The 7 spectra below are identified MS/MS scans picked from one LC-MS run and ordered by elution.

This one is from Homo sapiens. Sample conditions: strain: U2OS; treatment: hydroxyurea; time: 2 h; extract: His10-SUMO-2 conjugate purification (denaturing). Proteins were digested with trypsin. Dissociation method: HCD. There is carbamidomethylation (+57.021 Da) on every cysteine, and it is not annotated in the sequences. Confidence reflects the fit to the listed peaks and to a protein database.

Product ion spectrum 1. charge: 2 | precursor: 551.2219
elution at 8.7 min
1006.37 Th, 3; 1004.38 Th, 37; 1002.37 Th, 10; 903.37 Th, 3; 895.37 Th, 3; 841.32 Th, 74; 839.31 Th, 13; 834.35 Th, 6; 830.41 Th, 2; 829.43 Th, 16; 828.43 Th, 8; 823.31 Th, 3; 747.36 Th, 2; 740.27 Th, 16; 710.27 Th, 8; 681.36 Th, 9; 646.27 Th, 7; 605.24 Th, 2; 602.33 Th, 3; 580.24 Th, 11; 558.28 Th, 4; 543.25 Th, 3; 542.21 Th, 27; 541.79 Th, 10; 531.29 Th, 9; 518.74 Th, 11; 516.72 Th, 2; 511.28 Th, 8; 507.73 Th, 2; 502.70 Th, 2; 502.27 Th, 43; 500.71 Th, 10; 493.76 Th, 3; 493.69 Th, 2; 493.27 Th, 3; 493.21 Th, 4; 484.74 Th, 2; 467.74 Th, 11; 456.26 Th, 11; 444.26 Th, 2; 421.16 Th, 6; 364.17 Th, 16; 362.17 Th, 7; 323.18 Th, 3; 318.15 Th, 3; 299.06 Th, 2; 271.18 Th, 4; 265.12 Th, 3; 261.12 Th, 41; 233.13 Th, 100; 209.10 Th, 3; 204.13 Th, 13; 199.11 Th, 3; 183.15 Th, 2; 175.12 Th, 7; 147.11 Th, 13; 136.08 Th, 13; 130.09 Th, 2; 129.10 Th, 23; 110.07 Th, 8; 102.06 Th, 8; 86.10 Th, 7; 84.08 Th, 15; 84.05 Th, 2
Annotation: y1 = 147.11, y2 = 204.13, y3 = 364.17, y4 = 493.21, y5 = 580.24, y6 = 740.27, y7 = 841.32, y7++ = 421.16, y8 = 1004.38, b2 = 261.12, b3 = 362.17, y1-H2O = 129.10, y1-NH3 = 130.09, y7-H2O = 823.31, y8-H2O++ = 493.69, a2 = 233.13, precursor-H2O++ = 542.21, YT internal = 265.12, immonium E-H2O = 84.05, immonium K-NH3 = 84.08, immonium E = 102.06, immonium Y = 136.08
Proposed sequence: PYTCSECGK - 99%
Share of listed intensity explained: 61%
Cleavages seen: 8 of 8

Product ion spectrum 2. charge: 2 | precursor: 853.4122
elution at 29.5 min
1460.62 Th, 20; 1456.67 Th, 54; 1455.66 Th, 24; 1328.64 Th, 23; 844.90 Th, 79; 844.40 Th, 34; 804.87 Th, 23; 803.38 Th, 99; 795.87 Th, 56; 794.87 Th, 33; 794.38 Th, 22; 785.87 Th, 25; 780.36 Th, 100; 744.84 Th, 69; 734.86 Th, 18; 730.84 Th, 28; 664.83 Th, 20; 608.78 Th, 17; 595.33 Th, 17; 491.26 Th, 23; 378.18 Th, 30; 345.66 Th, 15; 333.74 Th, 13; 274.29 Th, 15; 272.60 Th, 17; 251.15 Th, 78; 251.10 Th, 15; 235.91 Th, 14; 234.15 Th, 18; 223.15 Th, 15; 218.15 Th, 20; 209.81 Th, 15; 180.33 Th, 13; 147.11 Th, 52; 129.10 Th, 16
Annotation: y1 = 147.11, y2 = 218.15, y3 = 378.18, y4 = 491.26, y12 = 1455.66, b2 = 251.15, b5 = 595.33, b11 = 1328.64, b11++ = 664.83, b12++ = 744.84, b13++ = 780.36, y1-H2O = 129.10, a2 = 223.15, precursor-H2O++ = 844.40, precursor-NH3++ = 844.90
Proposed sequence: HLTSRPYACELCAK - 90%
Share of listed intensity explained: 53%
Cleavages seen: 6 of 13

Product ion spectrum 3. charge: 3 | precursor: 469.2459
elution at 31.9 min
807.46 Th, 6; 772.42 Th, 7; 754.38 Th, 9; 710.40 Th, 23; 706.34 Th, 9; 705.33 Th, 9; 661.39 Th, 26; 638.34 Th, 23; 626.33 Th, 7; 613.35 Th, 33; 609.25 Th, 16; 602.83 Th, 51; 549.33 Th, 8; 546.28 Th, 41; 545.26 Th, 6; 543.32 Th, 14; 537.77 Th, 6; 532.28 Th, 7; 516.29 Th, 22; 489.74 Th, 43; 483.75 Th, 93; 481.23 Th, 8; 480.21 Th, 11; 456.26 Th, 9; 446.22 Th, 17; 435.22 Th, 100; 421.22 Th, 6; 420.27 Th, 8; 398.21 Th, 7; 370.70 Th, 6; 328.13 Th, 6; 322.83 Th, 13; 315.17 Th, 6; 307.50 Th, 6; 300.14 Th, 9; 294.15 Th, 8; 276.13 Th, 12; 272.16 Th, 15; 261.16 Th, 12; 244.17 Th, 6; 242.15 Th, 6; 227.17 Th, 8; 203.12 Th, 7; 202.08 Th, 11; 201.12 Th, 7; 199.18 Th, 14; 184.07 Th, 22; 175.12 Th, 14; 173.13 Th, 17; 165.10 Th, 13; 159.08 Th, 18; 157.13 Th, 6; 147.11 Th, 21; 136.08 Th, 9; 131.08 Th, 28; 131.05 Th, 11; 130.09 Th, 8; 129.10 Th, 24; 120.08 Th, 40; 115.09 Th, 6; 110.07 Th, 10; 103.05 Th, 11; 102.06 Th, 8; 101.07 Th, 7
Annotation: y1 = 147.11, y2 = 261.16, y2++ = 131.08, y3 = 398.21, y5 = 626.33, y6 = 754.38, y7++ = 446.22, y8++ = 489.74, y9++ = 546.28, y10++ = 602.83, y11++ = 638.34, b1 = 131.05, b2 = 202.08, b3 = 315.17, y1-H2O = 129.10, y1-NH3 = 130.09, y8-NH3++ = 481.23, y9-NH3++ = 537.77, b2-H2O = 184.07, a1 = 103.05, immonium Q = 101.07, immonium H = 110.07
Proposed sequence: (carb)-SALLSHQDIHNK - 99%
Share of listed intensity explained: 36%
Cleavages seen: 10 of 11

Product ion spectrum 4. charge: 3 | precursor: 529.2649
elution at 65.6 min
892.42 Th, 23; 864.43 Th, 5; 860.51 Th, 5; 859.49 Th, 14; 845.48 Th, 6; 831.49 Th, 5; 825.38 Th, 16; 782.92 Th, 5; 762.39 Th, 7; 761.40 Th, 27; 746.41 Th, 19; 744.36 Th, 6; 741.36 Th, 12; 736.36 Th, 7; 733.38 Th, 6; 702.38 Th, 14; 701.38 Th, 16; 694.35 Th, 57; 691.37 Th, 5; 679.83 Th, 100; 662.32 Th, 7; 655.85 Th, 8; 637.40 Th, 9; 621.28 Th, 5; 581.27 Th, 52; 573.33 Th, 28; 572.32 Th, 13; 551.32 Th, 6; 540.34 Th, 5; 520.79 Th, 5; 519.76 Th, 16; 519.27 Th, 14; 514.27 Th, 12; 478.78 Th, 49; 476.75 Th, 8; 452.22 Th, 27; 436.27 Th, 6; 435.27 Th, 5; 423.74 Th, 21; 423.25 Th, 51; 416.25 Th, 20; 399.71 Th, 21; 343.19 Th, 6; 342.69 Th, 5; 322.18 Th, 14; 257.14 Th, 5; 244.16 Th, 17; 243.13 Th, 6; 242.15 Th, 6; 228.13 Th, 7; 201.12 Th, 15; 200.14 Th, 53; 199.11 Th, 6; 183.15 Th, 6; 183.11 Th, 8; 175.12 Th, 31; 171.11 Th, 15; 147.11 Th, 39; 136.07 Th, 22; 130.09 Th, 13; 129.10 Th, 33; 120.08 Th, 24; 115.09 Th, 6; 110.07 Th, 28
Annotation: y1 = 175.12, y3 = 452.22, y4 = 581.27, y5 = 694.35, y6 = 825.38, y10++ = 679.83, y11++ = 736.36, b2 = 228.13, b5 = 662.32, b6 = 761.40, b7 = 892.42, b6-NH3 = 744.36, a2 = 200.14, immonium Y = 136.07
Proposed sequence: NLYRDVMLENYR - 90%
Share of listed intensity explained: 39%
Cleavages seen: 8 of 11

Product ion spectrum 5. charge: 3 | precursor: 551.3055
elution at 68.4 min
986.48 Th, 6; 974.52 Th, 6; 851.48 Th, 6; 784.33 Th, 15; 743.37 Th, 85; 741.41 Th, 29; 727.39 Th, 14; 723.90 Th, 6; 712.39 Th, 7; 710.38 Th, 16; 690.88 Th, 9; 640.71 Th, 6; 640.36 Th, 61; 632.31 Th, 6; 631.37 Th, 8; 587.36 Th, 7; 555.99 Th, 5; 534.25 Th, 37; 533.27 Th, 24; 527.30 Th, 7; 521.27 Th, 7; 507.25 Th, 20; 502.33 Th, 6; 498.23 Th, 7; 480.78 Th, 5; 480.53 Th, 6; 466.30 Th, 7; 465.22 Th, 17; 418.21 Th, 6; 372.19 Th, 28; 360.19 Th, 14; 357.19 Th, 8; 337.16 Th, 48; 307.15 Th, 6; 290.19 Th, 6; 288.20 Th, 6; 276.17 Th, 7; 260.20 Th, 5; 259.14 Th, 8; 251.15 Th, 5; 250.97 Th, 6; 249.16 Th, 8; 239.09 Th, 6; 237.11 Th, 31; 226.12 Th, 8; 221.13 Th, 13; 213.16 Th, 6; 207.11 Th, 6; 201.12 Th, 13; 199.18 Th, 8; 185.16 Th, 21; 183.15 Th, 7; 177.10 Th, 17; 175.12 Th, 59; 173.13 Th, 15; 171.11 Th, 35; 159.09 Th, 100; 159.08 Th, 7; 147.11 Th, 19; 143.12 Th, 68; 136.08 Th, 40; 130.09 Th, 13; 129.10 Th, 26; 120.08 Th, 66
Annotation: y1 = 175.12, y2 = 288.20, y4 = 502.33, y5 = 631.37, y9++ = 527.30, y11++ = 640.36, y12++ = 690.88, y13++ = 741.41, b2 = 171.11, a2 = 143.12
Proposed sequence: AVTTPEHATLETILR - 99%
Share of listed intensity explained: 24%
Cleavages seen: 8 of 14

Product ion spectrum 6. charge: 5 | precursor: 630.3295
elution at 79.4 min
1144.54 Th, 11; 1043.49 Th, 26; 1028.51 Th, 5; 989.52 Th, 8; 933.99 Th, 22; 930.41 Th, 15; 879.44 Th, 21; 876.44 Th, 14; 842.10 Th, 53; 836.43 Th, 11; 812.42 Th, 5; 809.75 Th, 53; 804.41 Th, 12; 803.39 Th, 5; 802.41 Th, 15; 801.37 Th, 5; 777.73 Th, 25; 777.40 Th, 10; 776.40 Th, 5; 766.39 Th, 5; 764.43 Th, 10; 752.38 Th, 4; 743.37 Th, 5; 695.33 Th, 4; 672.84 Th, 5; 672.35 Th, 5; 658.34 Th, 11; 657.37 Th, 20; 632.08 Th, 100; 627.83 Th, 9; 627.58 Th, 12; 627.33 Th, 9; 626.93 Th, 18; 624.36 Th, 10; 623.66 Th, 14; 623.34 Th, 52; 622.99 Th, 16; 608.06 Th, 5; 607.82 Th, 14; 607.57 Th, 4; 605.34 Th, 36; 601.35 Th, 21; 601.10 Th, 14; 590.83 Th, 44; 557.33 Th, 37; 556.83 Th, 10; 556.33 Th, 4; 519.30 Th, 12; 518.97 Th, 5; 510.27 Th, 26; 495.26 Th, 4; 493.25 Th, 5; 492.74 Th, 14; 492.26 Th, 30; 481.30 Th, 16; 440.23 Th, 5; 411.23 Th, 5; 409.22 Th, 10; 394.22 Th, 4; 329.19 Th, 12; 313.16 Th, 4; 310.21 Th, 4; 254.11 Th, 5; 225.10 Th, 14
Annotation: y10++ = 590.83, y10+++ = 394.22, y16++ = 933.99, y16+++ = 622.99, y21+++ = 777.40, y22+++ = 809.75, y23+++ = 842.10, b2 = 225.10, b4 = 409.22, b5 = 510.27, b5-H2O = 492.26, b6-H2O = 605.34, y21+++ M+1 = 777.73
Proposed sequence: HSALTIPPTAGPHPFASFHPGLNPLERER selected as M+1 - 90%
Share of listed intensity explained: 35%
Cleavages seen: 8 of 28

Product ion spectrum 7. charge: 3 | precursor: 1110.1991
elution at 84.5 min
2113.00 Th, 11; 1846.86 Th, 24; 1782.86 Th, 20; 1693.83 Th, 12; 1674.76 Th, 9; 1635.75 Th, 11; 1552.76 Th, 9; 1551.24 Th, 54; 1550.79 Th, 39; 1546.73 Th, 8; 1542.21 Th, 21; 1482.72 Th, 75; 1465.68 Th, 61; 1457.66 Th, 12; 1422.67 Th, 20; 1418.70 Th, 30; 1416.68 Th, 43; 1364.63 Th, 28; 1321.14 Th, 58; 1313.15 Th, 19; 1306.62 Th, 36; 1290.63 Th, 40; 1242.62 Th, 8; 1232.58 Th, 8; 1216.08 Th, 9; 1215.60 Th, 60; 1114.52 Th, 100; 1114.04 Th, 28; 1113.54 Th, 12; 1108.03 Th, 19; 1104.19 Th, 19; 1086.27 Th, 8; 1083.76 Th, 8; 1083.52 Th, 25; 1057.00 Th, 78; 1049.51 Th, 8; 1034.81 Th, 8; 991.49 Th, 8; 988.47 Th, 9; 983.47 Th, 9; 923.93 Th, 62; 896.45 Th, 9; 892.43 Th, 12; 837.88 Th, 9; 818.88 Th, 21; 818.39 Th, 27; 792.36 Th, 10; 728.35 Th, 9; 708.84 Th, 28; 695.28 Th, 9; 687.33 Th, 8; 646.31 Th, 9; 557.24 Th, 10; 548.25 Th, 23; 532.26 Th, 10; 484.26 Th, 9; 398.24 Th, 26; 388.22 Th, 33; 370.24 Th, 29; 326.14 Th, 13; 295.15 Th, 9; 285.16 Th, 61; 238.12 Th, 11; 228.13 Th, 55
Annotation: y4 = 388.22, y13 = 1416.68, y13++ = 708.84, y15 = 1674.76, y15++ = 837.88, y19 = 2113.00, y19++ = 1057.00, y20++ = 1113.54, y24++ = 1321.14, y25++ = 1364.63, y27++ = 1465.68, b2 = 228.13, b3 = 285.16, b4 = 398.24, b7 = 687.33, b12 = 1215.60, b17 = 1782.86, y29-NH3++ = 1542.21, a4 = 370.24, precursor-NH3+++ = 1104.19, PNN internal = 326.14, y20++ M+1 = 1114.04
Proposed sequence: VQGISDSPNGFLPNNLEEPACLENSEKPSGK selected as M+1 - 90%
Share of listed intensity explained: 45%
Cleavages seen: 11 of 30